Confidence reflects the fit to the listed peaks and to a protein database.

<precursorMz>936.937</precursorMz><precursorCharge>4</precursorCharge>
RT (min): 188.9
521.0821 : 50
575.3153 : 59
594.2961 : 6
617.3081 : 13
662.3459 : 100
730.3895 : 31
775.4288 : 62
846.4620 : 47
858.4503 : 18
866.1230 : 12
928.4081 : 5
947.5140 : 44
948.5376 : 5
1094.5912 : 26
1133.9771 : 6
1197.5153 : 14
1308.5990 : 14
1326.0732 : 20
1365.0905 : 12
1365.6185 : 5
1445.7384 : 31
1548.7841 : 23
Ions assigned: y5 = 575.3153 | y6 +S = 662.3459 | y7 +L = 775.4288 | y8 +A = 846.4620 | y9 +T = 947.5140 | y10 +F = 1094.5912 | y25 2+ = 1365.0905 | b5 = 617.3081 | b6 +L = 730.3895 | b7 +Q = 858.4503 | b11 2+ = 594.2961 | b22 2+ = 1197.5153 | b24 2+ +QE = 1326.0732
Suggested sequence: M(ox)RELALQSANGSNSDDDRASMQQEFTALSGELTR
Est. probability: 90%
Modified residues: oxidation on M1 | Bonds covered: 12 of 33 | Species: Pseudomonas putida | Measured neutral mass: 3743.719 Da | Residues the ladder does not order: M1-A5, S8-A9, N10-G11, S12-Q22, Q23-E24, G30-R34

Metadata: The sample originates from Pseudomonas putida KT2440. Sample details: strain: PaW85 (KT2440 isogenic); material: whole cells; genotype: truA deletion; medium: M9 glucose + casamino acids; time: mid-log phase. Digestion of the proteins employed trypsin. For these measurements the instrument was LTQ Orbitrap XL.